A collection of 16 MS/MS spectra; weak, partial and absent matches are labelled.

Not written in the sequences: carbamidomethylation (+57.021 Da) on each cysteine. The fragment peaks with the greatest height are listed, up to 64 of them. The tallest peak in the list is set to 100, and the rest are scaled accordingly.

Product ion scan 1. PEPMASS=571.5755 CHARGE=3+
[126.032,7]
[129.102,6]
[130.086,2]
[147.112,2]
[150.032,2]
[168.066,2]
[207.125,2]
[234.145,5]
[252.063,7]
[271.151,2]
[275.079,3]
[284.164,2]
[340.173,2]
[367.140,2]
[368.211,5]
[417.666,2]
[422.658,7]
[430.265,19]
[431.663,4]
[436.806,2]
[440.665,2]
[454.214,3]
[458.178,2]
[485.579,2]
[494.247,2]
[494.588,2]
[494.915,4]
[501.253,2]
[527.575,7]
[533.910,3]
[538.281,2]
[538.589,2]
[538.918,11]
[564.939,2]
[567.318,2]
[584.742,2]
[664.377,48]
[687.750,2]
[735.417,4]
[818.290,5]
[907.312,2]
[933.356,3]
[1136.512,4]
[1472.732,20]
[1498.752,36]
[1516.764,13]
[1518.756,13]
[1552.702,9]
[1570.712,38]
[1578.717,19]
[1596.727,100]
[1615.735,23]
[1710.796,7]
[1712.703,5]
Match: RNS[Phospho]NTS[Phospho]GTAPHPVSK (45%); or RNS[Phospho]NTSGT[Phospho]APHPVSK (25%); or RNS[Phospho]NT[Phospho]SGTAPHPVSK (20%)
Protein's organism: Exaiptasia diaphana
Ions assigned under the best match:
* 129.10 = y1-H2O
* 130.09 = y1-NH3
* 147.11 = y1
* 207.13 = y4-NH3 2+
* 234.15 = y2
* 271.15 = b2
* 284.16 = y5 2+
* 340.17 = b3-H3PO4
* 368.21 = y7 2+
* 430.27 = y4
* 440.67 = b8-H3PO4 2+
* 454.21 = b4-H3PO4
* 538.92 = parent-H3PO4 3+
* 664.38 = y6
* 735.42 = y7
* 1712.70 = parent

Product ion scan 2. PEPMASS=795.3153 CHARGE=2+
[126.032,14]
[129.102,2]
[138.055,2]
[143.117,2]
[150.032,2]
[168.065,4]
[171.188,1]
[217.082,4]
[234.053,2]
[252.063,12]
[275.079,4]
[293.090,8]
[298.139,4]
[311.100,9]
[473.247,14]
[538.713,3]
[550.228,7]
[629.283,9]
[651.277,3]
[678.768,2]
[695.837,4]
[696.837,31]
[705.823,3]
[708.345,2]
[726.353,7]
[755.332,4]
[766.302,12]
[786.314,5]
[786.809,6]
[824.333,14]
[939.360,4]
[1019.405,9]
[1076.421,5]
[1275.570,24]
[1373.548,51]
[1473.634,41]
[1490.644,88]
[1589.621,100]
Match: SEPAEHDPSS[Phospho]PNSR (80%); or SEPAEHDPS[Phospho]SPNSR (10%)
Protein's organism: Exaiptasia diaphana
Ions assigned under the best match:
* 217.08 = b2
* 298.14 = int EPA
* 473.25 = y4
* 538.71 = y9 2+
* 550.23 = int PAEHD
* 651.28 = b6
* 678.77 = y12-NH3 2+
* 726.35 = y7-H3PO4
* 766.30 = b7
* 786.31 = parent-H2O 2+
* 786.81 = parent-NH3 2+
* 824.33 = y7
* 939.36 = y8
* 1019.41 = b10-H3PO4
* 1076.42 = y9
* 1275.57 = y12-H3PO4
* 1373.55 = y12
* 1589.62 = parent

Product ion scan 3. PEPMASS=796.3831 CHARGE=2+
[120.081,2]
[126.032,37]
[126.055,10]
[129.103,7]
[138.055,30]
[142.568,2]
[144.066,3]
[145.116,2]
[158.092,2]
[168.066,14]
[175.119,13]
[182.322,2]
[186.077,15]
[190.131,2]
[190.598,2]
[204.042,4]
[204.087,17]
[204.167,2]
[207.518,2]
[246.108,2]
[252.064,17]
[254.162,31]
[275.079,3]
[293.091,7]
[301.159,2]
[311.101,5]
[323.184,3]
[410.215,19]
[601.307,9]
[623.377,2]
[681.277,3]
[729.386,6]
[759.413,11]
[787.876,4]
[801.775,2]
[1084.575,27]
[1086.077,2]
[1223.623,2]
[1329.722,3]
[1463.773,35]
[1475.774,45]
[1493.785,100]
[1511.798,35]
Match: RPSS[Phospho]PLDEGAQAKR (75%); or RPS[Phospho]SPLDEGAQAKR (15%)
Protein's organism: Exaiptasia diaphana
Ions assigned under the best match:
* 158.09 = y1-NH3
* 175.12 = y1
* 254.16 = b2
* 323.18 = b3-H2O
* 410.22 = b4-H3PO4
* 759.41 = y7
* 787.88 = parent-NH3 2+
* 1084.58 = y10

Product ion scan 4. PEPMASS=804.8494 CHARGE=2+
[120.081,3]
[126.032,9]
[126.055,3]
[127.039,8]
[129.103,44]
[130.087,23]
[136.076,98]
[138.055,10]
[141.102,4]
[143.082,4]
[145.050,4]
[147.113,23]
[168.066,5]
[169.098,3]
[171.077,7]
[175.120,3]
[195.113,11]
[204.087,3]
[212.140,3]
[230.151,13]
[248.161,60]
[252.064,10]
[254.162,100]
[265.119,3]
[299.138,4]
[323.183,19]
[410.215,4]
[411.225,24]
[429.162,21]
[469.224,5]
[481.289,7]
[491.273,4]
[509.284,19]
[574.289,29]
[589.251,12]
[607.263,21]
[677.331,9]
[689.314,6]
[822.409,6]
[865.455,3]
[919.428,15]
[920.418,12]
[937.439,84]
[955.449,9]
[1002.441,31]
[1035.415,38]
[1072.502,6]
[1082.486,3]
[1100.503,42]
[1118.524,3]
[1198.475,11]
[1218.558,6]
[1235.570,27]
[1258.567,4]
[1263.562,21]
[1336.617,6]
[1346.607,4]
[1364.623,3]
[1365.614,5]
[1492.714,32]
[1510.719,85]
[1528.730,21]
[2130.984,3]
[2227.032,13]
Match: RPS[Phospho]SVPSEDYYTK (90%); or RPSS[Phospho]VPSEDYYTK (10%)
Molecular formula: C67H102N17O27P; Calculated mass: 1607.6869 Da; Share of listed intensity explained: 67%; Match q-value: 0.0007
Ions assigned under the best match:
* 129.10 = y1-H2O
* 130.09 = y1-NH3
* 136.08 = imm(Y)
* 147.11 = y1
* 230.15 = y2-H2O
* 248.16 = y2
* 254.16 = b2
* 265.12 = int YT
* 323.18 = b3-H3PO4
* 410.22 = b4-H3PO4
* 411.23 = y3
* 429.16 = int PSED
* 469.22 = b9-H3PO4 2+
* 509.28 = b5-H3PO4
* 574.29 = y4
* 589.25 = b5-H2O
* 607.26 = b5
* 689.31 = y5
* 822.41 = b8-H3PO4
* 937.44 = b9-H3PO4
* 1002.44 = y8
* 1035.42 = b9
* 1100.50 = b10-H3PO4
* 1198.48 = b10
* 1263.56 = b11-H3PO4
* 1364.62 = b12-H3PO4

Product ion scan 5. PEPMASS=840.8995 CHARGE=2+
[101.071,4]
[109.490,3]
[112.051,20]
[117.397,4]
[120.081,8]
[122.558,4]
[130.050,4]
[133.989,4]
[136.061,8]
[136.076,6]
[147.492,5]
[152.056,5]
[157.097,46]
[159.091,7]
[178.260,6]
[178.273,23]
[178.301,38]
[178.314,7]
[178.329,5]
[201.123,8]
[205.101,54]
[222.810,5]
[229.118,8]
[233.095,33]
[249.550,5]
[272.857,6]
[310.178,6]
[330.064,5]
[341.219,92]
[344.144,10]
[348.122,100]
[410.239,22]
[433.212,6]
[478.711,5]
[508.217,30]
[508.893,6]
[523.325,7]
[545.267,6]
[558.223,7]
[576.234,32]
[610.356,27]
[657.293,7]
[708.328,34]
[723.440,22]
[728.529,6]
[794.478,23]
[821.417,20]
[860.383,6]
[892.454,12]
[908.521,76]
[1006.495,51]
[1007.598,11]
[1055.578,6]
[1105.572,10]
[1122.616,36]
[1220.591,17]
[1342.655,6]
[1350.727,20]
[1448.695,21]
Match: TMDLDVNALSIS[Phospho]PPK (99%)
Molecular formula: C69H118N17O27PS; Calculated mass: 1679.7841 Da; Share of listed intensity explained: 74%; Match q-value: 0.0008; Protein's organism: Exaiptasia diaphana
Ions assigned:
* 201.12 = int LS
* 205.10 = a2
* 229.12 = int DL
* 233.10 = b2
* 341.22 = y3
* 344.14 = int DLD
* 348.12 = b3
* 410.24 = y4-H3PO4
* 508.22 = y4
* 523.33 = y5-H3PO4
* 558.22 = b5-H2O
* 576.23 = b5
* 610.36 = y6-H3PO4
* 657.29 = b6-H2O
* 708.33 = y6
* 723.44 = y7-H3PO4
* 794.48 = y8-H3PO4
* 821.42 = y7
* 860.38 = b8
* 892.45 = y8
* 908.52 = y9-H3PO4
* 1006.50 = y9
* 1007.60 = y10-H3PO4
* 1105.57 = y10
* 1122.62 = y11-H3PO4
* 1220.59 = y11
* 1350.73 = y13-H3PO4
* 1448.70 = y13

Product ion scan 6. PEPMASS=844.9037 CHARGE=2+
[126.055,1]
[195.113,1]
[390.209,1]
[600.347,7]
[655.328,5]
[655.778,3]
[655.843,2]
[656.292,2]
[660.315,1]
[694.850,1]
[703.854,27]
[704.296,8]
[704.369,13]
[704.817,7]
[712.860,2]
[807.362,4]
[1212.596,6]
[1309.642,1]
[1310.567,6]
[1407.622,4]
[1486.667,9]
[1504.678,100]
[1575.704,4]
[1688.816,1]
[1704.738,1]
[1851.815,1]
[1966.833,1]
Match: LAPPPGSSGSAS[Phospho]PLSQR (55%); or LAPPPGSSGS[Phospho]ASPLSQR (15%); or LAPPPGSS[Phospho]GSASPLSQR (10%); or LAPPPGS[Phospho]SGSASPLSQR (10%)
Protein's organism: Exaiptasia diaphana
Ions assigned under the best match:
* 195.11 = int PP
* 390.21 = y3
* 600.35 = y5
* 655.33 = y14-H3PO4 2+
* 655.78 = y13 2+
* 703.85 = y15-H3PO4 2+
* 1212.60 = y13-H3PO4
* 1309.64 = y14-H3PO4
* 1310.57 = y13
* 1407.62 = y14
* 1486.67 = y15-H2O
* 1504.68 = y15
* 1575.70 = y16

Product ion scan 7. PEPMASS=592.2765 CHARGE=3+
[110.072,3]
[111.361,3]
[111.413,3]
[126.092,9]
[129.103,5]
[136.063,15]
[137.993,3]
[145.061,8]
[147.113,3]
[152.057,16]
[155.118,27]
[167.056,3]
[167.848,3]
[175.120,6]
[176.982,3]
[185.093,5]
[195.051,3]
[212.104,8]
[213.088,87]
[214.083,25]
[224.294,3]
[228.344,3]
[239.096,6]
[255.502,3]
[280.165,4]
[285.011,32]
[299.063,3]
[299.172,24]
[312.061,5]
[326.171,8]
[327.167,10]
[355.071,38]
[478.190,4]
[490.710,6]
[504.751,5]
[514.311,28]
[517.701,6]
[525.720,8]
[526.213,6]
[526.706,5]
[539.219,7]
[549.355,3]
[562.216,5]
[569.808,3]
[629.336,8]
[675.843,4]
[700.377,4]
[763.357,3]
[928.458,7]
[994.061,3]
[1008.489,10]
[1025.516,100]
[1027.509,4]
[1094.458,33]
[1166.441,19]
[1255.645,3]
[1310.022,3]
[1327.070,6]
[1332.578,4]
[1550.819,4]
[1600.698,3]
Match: SGS[Phospho]LPDIPNNADNRPK (95%)
Molecular formula: C70H116N23O29P; Calculated mass: 1773.8047 Da; Share of listed intensity explained: 34%
Ions assigned:
* 129.10 = y1-H2O
* 145.06 = b2
* 147.11 = y1
* 214.08 = b3-H3PO4
* 312.06 = b3
* 326.17 = int LPD
* 327.17 = b4-H3PO4
* 504.75 = y9-NH3 2+
* 514.31 = y4
* 569.81 = y10 2+
* 629.34 = y5
* 675.84 = y12 2+
* 700.38 = y6
* 928.46 = y8
* 1008.49 = y9-NH3
* 1025.52 = y9

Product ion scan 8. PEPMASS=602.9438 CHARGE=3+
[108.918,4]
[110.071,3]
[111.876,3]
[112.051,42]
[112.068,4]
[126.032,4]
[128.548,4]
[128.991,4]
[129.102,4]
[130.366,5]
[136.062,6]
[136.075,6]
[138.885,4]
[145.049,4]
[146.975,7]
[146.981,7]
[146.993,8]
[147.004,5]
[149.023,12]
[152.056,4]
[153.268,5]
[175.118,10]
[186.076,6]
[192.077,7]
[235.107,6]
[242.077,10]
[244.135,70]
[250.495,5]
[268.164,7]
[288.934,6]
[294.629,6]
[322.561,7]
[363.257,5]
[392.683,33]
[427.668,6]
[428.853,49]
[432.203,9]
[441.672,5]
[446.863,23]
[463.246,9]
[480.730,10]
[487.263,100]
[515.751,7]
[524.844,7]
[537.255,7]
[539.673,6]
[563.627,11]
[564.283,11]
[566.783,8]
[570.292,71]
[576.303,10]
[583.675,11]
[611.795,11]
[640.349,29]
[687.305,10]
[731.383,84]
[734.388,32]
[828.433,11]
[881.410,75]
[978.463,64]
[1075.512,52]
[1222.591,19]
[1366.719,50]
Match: GS[Phospho]DTSTRPPPPFPGASR (98%)
Molecular formula: C74H116N23O28P; Calculated mass: 1805.8098 Da; Share of listed intensity explained: 66%; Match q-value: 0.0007; Protein's organism: Exaiptasia diaphana
Ions assigned:
* 175.12 = y1
* 242.08 = b3-H3PO4
* 244.14 = y5 2+
* 392.68 = b8-H3PO4 2+
* 441.67 = b8 2+
* 463.25 = y9 2+
* 487.26 = y5
* 570.29 = parent-H3PO4 3+
* 611.80 = b12-H3PO4 2+
* 640.35 = y12 2+
* 687.31 = b7-H3PO4
* 731.38 = y7
* 734.39 = y14 2+
* 828.43 = y8
* 881.41 = b9-H3PO4
* 978.46 = b10-H3PO4
* 1075.51 = b11-H3PO4
* 1222.59 = b12-H3PO4
* 1366.72 = y13

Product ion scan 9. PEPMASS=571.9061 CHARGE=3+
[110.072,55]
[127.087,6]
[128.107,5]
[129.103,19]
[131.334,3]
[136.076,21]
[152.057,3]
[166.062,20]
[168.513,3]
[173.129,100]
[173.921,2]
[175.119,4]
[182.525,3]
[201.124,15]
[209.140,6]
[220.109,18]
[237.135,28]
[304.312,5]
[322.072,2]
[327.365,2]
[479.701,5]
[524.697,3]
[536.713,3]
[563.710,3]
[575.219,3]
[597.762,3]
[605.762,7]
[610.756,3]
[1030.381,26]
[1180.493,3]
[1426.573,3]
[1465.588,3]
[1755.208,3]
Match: TVSLDM[Oxidation]SGVGMS[Phospho]FMR (20%); or TVSLDMS[Phospho]GVGM[Oxidation]SFMR (20%); or TVSLDMS[Phospho]GVGMSFM[Oxidation]R (10%); or TVSLDM[Oxidation]S[Phospho]GVGMSFMR (5%); or anything else (45%)
Ions assigned under the best match:
* 173.13 = a2
* 175.12 = y1
* 201.12 = b2
* 1426.57 = y12

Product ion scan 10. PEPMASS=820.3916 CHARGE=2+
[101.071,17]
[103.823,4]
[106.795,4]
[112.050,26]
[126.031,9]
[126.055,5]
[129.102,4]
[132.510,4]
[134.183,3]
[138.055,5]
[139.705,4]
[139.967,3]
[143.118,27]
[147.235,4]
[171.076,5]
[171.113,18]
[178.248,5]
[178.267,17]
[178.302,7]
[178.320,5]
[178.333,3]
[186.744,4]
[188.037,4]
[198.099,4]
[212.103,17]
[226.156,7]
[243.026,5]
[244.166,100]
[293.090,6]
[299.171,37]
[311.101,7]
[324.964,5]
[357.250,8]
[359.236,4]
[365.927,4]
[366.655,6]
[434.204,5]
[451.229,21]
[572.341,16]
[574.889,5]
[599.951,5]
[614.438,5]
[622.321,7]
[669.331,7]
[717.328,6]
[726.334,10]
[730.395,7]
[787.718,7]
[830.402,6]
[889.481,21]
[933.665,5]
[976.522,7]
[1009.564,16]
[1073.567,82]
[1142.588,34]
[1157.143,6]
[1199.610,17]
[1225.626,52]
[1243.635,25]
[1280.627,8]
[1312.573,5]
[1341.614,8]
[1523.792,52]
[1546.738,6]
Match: GIQTS[Phospho]PSGM[Oxidation]ITNIPK (95%)
Molecular formula: C66H115N18O26PS; Calculated mass: 1638.7688 Da; Share of listed intensity explained: 52%; Protein's organism: Exaiptasia diaphana
Ions assigned:
* 101.07 = imm(Q)
* 129.10 = y1-H2O
* 143.12 = a2
* 171.11 = b2
* 226.16 = y2-H2O
* 244.17 = y2
* 299.17 = b3
* 357.25 = y3
* 572.34 = y5
* 622.32 = y12-H3PO4 2+
* 726.33 = y13-H2O 2+
* 889.48 = y8
* 976.52 = y9
* 1009.56 = y10-CH4SO
* 1073.57 = y10
* 1142.59 = y11-H3PO4
* 1243.64 = y12-H3PO4
* 1341.61 = y12

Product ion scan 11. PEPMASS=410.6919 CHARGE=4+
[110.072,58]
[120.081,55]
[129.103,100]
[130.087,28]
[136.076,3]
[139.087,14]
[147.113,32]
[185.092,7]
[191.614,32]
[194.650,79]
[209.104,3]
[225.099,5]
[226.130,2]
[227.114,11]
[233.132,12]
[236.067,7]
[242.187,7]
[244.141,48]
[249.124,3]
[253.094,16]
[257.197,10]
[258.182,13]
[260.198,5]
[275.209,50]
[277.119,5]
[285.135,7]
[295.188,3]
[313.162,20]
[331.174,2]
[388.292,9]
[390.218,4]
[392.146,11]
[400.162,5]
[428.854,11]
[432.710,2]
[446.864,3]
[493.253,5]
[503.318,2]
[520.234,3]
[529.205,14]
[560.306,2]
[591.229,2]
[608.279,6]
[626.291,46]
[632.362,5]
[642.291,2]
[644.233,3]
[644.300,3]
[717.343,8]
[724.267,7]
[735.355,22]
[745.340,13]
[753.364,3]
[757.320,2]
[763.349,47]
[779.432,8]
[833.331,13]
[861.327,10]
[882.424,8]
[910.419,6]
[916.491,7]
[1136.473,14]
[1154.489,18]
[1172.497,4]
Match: SRS[Phospho]PTDHFEDLKK (85%); or SRSPT[Phospho]DHFEDLKK (10%)
Molecular formula: C67H107N20O26P; Calculated mass: 1638.7403 Da; Share of listed intensity explained: 79%; Protein's organism: Exaiptasia diaphana
Ions assigned under the best match:
* 110.07 = imm(H)
* 120.08 = imm(F)
* 129.10 = y1-H2O
* 130.09 = y1-NH3
* 147.11 = y1
* 194.65 = y3 2+
* 225.10 = int DH-CO
* 226.13 = b2-H2O
* 227.11 = b2-NH3
* 242.19 = int LK
* 244.14 = b2
* 249.12 = int FE-CO
* 253.09 = int DH
* 257.20 = y2-H2O
* 258.18 = y2-NH3
* 275.21 = y2
* 277.12 = int FE
* 285.14 = int HF
* 313.16 = b3-H3PO4
* 388.29 = y3
* 390.22 = y6 2+
* 392.15 = int FED
* 400.16 = int DHF
* 503.32 = y4
* 520.23 = b9-H3PO4 2+
* 529.21 = int DHFE
* 591.23 = b5-H2O
* 626.29 = b6-H3PO4
* 632.36 = y5
* 724.27 = b6
* 763.35 = b7-H3PO4
* 779.43 = y6
* 833.33 = a7
* 861.33 = b7
* 910.42 = b8-H3PO4
* 916.49 = y7
* 1154.49 = b10-H3PO4

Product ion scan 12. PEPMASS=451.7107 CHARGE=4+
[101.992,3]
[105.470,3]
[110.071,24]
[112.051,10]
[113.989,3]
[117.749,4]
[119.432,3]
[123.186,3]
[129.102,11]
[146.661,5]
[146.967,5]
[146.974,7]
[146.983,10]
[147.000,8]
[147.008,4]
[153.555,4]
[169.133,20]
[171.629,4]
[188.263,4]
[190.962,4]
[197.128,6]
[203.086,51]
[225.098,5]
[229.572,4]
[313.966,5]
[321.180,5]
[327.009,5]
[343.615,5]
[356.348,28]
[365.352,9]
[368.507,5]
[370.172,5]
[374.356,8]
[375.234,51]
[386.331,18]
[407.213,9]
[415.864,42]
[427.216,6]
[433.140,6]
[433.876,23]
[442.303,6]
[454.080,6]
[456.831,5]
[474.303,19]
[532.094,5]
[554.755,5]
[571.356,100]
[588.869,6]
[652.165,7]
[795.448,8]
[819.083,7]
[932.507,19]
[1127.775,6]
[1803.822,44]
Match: KDS[Phospho]QM[Oxidation]SVHSHPVLSR (60%); or KDSQM[Oxidation]S[Phospho]VHSHPVLSR (30%)
Protein's organism: Exaiptasia diaphana
Ions assigned under the best match:
* 110.07 = imm(H)
* 343.62 = b5 2+
* 375.23 = y3
* 427.22 = parent-H3PO4 4+
* 474.30 = y4
* 571.36 = y5
* 795.45 = y7
* 932.51 = y8
* 1803.82 = parent

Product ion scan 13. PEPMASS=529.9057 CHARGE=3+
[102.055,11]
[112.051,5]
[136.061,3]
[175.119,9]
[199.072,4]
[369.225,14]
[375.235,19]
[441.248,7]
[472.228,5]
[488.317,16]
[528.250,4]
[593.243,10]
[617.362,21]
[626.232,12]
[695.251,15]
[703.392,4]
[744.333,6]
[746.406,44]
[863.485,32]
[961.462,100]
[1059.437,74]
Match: RSS[Phospho]TNSEEEITVR (45%); or RS[Phospho]STNSEEEITVR (40%); or RSST[Phospho]NSEEEITVR (15%)
Ions assigned under the best match:
* 102.06 = imm(E)
* 175.12 = y1
* 375.24 = y3
* 488.32 = y4
* 528.25 = b5-H3PO4
* 617.36 = y5
* 626.23 = b5
* 695.25 = b6-H2O
* 744.33 = b7-H3PO4
* 746.41 = y6

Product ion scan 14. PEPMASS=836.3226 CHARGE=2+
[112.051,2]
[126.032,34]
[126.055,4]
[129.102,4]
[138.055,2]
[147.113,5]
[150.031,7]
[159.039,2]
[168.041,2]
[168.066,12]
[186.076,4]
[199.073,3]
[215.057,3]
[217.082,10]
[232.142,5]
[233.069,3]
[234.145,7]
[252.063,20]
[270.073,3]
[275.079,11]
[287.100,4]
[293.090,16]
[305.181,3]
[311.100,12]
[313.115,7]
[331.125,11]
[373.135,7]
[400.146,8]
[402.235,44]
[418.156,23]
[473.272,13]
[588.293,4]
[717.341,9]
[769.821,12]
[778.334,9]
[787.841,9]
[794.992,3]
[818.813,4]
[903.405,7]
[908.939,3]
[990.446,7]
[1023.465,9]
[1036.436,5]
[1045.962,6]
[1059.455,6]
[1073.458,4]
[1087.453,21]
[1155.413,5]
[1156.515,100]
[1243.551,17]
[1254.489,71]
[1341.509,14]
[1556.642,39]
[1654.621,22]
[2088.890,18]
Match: DTNSPS[Phospho]SGEEDAPASK (90%); or DTNSPSS[Phospho]GEEDAPASK (10%)
Molecular formula: C62H99N18O34P; Calculated mass: 1670.6309 Da; Share of listed intensity explained: 54%; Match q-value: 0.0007; Protein's organism: Exaiptasia diaphana
Ions assigned under the best match:
* 129.10 = y1-H2O
* 147.11 = y1
* 199.07 = b2-H2O
* 217.08 = b2
* 234.15 = y2
* 305.18 = y3
* 313.12 = b3-H2O
* 331.13 = b3
* 400.15 = b4-H2O
* 402.24 = y4
* 418.16 = b4
* 473.27 = y5
* 588.29 = y6
* 717.34 = y7
* 903.41 = y9
* 990.45 = y10
* 1059.46 = y11-H3PO4
* 1156.52 = y12-H3PO4
* 1243.55 = y13-H3PO4
* 1254.49 = y12
* 1341.51 = y13

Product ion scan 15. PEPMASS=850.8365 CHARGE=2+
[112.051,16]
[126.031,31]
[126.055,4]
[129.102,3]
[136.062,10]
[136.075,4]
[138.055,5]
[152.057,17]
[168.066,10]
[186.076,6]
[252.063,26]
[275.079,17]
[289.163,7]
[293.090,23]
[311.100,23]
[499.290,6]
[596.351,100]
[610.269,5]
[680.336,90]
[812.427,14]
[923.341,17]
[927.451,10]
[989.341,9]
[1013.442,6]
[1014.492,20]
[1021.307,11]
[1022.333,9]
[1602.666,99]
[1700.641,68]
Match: TSDS[Phospho]DTSDSEPPLNR (40%); or TS[Phospho]DSDTSDSEPPLNR (25%); or T[Phospho]SDSDTSDSEPPLNR (15%); or TSDSDT[Phospho]SDSEPPLNR (5%)
Ions assigned under the best match:
* 289.16 = y2
* 596.35 = y5
* 812.43 = y7
* 927.45 = y8
* 1014.49 = y9

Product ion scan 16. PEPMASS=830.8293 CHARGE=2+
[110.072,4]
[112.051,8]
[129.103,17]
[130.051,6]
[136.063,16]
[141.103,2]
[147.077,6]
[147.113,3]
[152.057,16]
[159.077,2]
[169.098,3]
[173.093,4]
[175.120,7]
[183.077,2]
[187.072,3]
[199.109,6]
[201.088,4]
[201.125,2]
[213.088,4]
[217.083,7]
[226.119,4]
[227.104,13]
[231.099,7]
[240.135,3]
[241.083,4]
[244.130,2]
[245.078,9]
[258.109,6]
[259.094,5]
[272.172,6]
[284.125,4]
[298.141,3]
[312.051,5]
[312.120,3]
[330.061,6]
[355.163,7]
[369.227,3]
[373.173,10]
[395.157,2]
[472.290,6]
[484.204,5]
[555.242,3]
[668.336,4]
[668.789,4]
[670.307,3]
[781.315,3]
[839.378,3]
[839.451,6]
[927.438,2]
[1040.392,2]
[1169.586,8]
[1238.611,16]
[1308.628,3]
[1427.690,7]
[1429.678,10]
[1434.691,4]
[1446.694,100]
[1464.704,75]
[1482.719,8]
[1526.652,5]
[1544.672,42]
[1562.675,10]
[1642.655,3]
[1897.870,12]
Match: EPS[Phospho]YHGS[Phospho]RDSLPR (65%); or EPSY[Phospho]HGS[Phospho]RDSLPR (10%); or EPS[Phospho]Y[Phospho]HGSRDSLPR (5%); or anything else (20%)
Protein's organism: Exaiptasia diaphana
Ions assigned under the best match:
* 110.07 = imm(H)
* 175.12 = y1
* 199.11 = a2
* 227.10 = b2
* 272.17 = y2
* 472.29 = y4
* 668.79 = y11-H3PO4 2+
* 1169.59 = y10-H3PO4

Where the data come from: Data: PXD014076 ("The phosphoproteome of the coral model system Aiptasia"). Sample organism: Exaiptasia diaphana. The peptides come from proteins digested with trypsin. Fragments with a clear isotope pattern were recalculated as singly charged ions.